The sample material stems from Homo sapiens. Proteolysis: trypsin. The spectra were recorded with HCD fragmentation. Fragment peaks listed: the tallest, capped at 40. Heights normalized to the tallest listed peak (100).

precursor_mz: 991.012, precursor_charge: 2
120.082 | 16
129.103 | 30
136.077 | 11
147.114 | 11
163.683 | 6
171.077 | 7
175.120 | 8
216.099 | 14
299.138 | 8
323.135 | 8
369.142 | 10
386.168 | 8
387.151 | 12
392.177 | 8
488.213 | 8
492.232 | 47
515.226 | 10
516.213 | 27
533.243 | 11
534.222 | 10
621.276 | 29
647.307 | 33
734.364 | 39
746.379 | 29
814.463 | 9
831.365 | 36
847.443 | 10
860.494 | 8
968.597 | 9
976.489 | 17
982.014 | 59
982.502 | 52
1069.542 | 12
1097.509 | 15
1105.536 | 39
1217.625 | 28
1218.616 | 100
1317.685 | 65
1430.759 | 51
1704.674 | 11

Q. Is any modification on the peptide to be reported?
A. Yes, it bears deamidation on Q9.

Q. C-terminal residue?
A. Lysine (K).

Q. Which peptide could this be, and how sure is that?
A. QSTSFLVLQ(deam)EILESEEK [almost certain, 99%]

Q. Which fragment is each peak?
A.
mz,ion
147.114,y1
492.232,y4
621.276,y5
734.364,y6
847.443,y7
976.489,y8
1105.536,y9
1218.616,y10
1317.685,y11
1430.759,y12
216.099,b2
129.103,y1-H2O
299.138,b3-H2O
386.168,b4-H2O
387.151,b4-NH3
533.243,b5-H2O
534.222,b5-NH3
647.307,b6-NH3
746.379,b7-NH3
982.502,precursor-NH3^2
120.082,immonium F